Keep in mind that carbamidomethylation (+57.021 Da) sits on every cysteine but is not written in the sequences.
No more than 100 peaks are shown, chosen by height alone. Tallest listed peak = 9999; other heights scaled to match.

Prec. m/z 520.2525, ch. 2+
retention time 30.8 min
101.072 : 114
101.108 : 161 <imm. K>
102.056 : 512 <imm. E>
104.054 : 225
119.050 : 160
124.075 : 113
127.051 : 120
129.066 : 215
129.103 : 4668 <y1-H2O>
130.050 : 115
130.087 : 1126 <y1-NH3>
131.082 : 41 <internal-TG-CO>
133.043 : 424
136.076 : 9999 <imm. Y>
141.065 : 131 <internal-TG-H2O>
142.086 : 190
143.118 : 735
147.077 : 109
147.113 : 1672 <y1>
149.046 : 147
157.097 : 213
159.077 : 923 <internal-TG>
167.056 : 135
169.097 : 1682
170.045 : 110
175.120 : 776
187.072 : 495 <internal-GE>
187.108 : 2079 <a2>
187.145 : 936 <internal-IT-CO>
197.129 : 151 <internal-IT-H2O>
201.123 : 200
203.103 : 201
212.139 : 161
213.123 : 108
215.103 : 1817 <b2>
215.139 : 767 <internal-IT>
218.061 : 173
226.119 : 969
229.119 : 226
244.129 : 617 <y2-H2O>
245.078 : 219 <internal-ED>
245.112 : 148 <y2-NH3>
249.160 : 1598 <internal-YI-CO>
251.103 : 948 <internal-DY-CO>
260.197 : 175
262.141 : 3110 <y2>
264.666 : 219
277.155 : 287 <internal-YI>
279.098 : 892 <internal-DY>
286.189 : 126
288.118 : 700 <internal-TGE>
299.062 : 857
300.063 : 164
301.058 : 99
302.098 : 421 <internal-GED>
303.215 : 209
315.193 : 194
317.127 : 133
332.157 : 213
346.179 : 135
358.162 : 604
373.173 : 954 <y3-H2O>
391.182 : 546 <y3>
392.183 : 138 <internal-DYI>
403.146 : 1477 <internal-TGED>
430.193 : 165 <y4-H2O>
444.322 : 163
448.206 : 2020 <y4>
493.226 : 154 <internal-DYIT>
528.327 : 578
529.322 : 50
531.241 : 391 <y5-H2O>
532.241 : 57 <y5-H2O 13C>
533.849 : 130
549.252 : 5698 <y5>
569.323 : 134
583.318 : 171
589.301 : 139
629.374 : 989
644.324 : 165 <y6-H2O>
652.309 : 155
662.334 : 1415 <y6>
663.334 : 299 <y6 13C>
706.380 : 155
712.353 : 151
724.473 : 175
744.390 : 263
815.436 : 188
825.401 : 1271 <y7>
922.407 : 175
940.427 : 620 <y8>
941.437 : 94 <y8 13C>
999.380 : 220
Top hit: VDYITGEDK (prob. 99%)
Modified residues: none
Formula: C45H70N10O18
Precursor mass error: +3.4 ppm
Neutral mass: 1038.490 Da
Stretches of unproven order: none

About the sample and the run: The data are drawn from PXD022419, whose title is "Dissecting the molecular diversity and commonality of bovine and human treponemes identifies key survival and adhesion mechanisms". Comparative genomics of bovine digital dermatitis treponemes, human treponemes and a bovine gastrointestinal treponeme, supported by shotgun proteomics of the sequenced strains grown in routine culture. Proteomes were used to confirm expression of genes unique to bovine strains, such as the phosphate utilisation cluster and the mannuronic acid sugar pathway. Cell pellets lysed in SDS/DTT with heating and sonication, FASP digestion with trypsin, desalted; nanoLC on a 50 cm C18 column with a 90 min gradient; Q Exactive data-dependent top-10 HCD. Sample details: material: cell pellet. Proteins were subjected to digestion with trypsin. The mass spectrometer was Q Exactive.